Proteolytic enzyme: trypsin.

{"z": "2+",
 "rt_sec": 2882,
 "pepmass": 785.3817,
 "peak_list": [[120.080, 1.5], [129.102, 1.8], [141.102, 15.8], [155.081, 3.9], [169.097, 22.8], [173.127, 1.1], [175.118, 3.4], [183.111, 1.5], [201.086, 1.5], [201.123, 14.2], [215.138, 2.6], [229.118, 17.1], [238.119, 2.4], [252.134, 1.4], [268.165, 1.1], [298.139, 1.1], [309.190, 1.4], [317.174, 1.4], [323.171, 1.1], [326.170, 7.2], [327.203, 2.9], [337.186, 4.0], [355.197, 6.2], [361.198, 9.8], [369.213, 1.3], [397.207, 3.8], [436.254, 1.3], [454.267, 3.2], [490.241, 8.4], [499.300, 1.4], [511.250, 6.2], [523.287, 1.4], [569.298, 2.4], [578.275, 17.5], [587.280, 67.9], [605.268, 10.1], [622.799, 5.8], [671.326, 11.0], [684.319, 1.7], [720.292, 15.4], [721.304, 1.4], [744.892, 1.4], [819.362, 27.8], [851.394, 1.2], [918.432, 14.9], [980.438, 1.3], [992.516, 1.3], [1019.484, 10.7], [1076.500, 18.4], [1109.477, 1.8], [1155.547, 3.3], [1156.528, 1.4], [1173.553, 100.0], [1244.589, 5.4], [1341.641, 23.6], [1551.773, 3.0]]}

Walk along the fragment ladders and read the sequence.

Given a precursor m/z of 785.3817 and a charge of 2+, the neutral mass equals 1568.749 Da.

y ladder as read from the C-terminus, with water plus a proton (19.018) as the base:
y1 175.118: +156.100 = R
y2 361.198: +186.080 = W
y3 490.241: +129.043 = E
y4 605.268: +115.027 = D
y5 720.292: +115.024 = D
y6 819.362: +99.070 = V
y7 918.432: +99.070 = V
y8 1019.484: +101.052 = T
y9 1076.500: +57.016 = G
y10 1173.553: +97.053 = P
y11 1244.589: +71.036 = A
y12 1341.641: +97.052 = P
Beyond the last y ion, up to the whole peptide (MH+): 228.12 = possibly D + L/I, or E + V (order not shown)

In the b series, reading runs from the N-terminus and begins at a proton (1.007):
b2 229.118: +228.111 = possibly D + L/I, or E + V, or M + P (order not shown)
b3 326.170: +97.052 = P
b4 397.207: +71.037 = A

Combined: {228.111}PAPGTVVDDEWR. These steps give only the mass of each gap.

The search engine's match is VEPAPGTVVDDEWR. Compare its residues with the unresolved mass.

228.111: VE, 228.111 by calculation
The peptide's calculated mass is 1568.747 Da.

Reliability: 0.99
Peaks accounted for:
175.118 y1
361.198 y2
490.241 y3
605.268 y4
720.292 y5
819.362 y6
918.432 y7
1019.484 y8
1076.500 y9
1173.553 y10
587.280 y10++
1244.589 y11
622.799 y11++
1341.641 y12
671.326 y12++
229.118 b2
326.170 b3
397.207 b4
1155.547 y10-H2O
1156.528 y10-NH3
578.275 y10-H2O++
201.123 a2
369.213 a4
141.102 PA-CO internal
155.081 PG internal
169.097 PA internal
298.139 EPA internal
323.171 PAPG internal
355.197 PGTV internal
454.267 PGTVV internal
523.287 PAPGTV internal